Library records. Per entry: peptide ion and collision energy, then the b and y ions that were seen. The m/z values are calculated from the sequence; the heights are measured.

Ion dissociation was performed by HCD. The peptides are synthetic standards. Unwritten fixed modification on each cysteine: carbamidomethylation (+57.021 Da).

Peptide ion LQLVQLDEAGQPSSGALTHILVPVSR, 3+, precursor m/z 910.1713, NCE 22
175.119 (1%) "y1"
242.150 (46%) "b2"
262.151 (1%) "y2"
355.234 (49%) "b3"
454.302 (40%) "b4"
458.272 (20%) "y4"
460.787 (2%) "y8^2+"
511.311 (2%) "y9^2+"
557.341 (4%) "y5"
567.853 (2%) "y10^2+"
582.361 (19%) "b5"
631.883 (3%) "y12^2+"
670.425 (5%) "y6"
675.399 (2%) "y13^2+"
695.445 (23%) "b6"
718.915 (1%) "y14^2+"
767.441 (100%) "y15^2+"
783.509 (2%) "y7"
810.472 (9%) "b7"
831.470 (11%) "y16^2+"
859.981 (68%) "y17^2+"
895.500 (41%) "y18^2+"
920.568 (2%) "y8"
939.515 (9%) "b8"
960.021 (22%) "y19^2+"
973.503 (1%) "b19^2+"
1010.552 (15%) "b9"
1017.534 (57%) "y20^2+"
1021.615 (1%) "y9"
1030.045 (2%) "b20^2+"
1067.573 (5%) "b10"
1074.076 (39%) "y21^2+"
1086.587 (2%) "b21^2+"
1136.121 (3%) "b22^2+"
1138.106 (55%) "y22^2+"
1187.640 (25%) "y23^2+"
1195.632 (17%) "b11"
1244.182 (20%) "y24^2+"
1533.875 (2%) "y15"
1594.807 (1%) "b16"

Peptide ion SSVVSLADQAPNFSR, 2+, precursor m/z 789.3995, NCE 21
175.071 (1%) "b2"
175.119 (5%) "y1"
262.151 (15%) "y2"
274.140 (26%) "b3"
373.208 (25%) "b4"
409.219 (4%) "y3"
460.240 (11%) "b5"
503.241 (1%) "y9^2+"
523.262 (3%) "y4"
559.783 (2%) "y10^2+"
573.324 (13%) "b6"
603.299 (6%) "y11^2+"
620.315 (100%) "y5"
644.361 (15%) "b7"
652.833 (16%) "y12^2+"
691.352 (41%) "y6"
702.367 (5%) "y13^2+"
759.388 (7%) "b8"
819.411 (16%) "y7"
887.447 (12%) "b9"
934.438 (44%) "y8"
958.484 (31%) "b10"
1005.475 (54%) "y9"
1055.537 (1%) "b11"
1118.559 (15%) "y10"
1169.580 (1%) "b12"
1205.591 (35%) "y11"
1304.659 (6%) "y12"
1316.648 (4%) "b13"
1403.680 (1%) "b14"

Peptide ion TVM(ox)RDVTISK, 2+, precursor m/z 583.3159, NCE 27
147.113 (40%) "y1"
201.123 (8%) "b2"
234.145 (100%) "y2"
347.229 (16%) "y3"
410.205 (6%) "b7^2+"
448.277 (12%) "y4"
466.747 (5%) "b8^2+"
483.258 (9%) "y8^2+"
510.263 (12%) "b9^2+"
532.792 (4%) "y9^2+"
547.345 (26%) "y5"
619.287 (27%) "b5"
718.355 (11%) "b6"
819.403 (47%) "b7"
932.487 (97%) "b8"
965.508 (6%) "y8"
1019.519 (52%) "b9"

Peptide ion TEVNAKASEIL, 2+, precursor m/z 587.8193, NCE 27
132.102 (33%) "y1"
231.098 (95%) "b2"
245.186 (23%) "y2"
330.166 (17%) "b3"
374.229 (1%) "y3"
401.209 (4%) "b8^2+"
444.209 (6%) "b4"
465.730 (17%) "b9^2+"
472.774 (2%) "y9^2+"
515.246 (11%) "b5"
522.272 (8%) "b10^2+"
643.341 (3%) "b6"
660.393 (11%) "y6"
714.378 (17%) "b7"
731.430 (12%) "y7"
801.410 (5%) "b8"
845.473 (41%) "y8"
930.453 (100%) "b9"
944.541 (62%) "y9"
1043.537 (30%) "b10"
1073.584 (2%) "y10"

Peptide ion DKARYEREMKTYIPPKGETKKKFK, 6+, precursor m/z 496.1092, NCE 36
147.113 (100%) "y1"
244.129 (12%) "b2"
275.689 (4%) "y4^2+"
294.181 (39%) "y2"
315.166 (5%) "b3"
390.261 (22%) "y6^2+"
397.580 (5%) "y10^3+"
422.276 (23%) "y3"
429.931 (60%) "y11^3+"
436.556 (7%) "b10^3+"
470.238 (20%) "b11^3+"
471.267 (20%) "b4"
483.293 (41%) "y8^2+"
524.593 (31%) "b12^3+"
524.762 (7%) "b8^2+"
547.340 (23%) "y9^2+"
555.663 (5%) "y14^3+"
562.287 (18%) "b13^3+"
594.638 (7%) "b14^3+"
595.866 (97%) "y10^2+"
644.393 (88%) "y11^2+"
654.330 (27%) "b10^2+"
704.854 (11%) "b11^2+"
786.385 (26%) "b12^2+"
965.578 (17%) "y8"

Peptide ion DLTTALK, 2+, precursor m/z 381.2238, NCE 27
147.113 (38%) "y1"
229.118 (14%) "b2"
260.197 (16%) "y2"
331.234 (13%) "y3"
432.282 (22%) "y4"
533.329 (100%) "y5"